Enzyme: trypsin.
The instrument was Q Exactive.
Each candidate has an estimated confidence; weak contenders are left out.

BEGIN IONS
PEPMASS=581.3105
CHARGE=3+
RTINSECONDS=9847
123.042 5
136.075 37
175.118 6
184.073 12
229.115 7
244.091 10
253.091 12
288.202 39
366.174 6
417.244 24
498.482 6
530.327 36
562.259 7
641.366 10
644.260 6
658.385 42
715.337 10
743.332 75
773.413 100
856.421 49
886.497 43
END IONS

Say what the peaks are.
175.12: y1 +R, 288.20: y2 +L, 417.24: y3 +E, 530.33: y4 +I, 658.39: y5 +Q, 773.41: y6 +D, 886.50: y7 +I, 253.09: b2 +HD, 366.17: b3 +L, 743.33: b6 +VDY, 856.42: b7 +L, 641.37: y5-NH3, 562.26: b5-H2O, 715.34: a6, 229.12: int(DL), 244.09: int(DQ), 136.08: imm. Y

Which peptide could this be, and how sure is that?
{"HDLVDYLIDQIELR": "confident"}

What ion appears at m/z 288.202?
At m/z 288.202: y2, corresponding to the last 2 residues (LR), charge 1+.

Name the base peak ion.
The peak at m/z 773.413 is the ion y6, which here means the last 6 residues (DQIELR), charge 1+.

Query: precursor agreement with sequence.
Expected m/z 581.3088; deviation +2.9 ppm.

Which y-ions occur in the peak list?
y1, y2, y3, y4, y5, y6 and y7.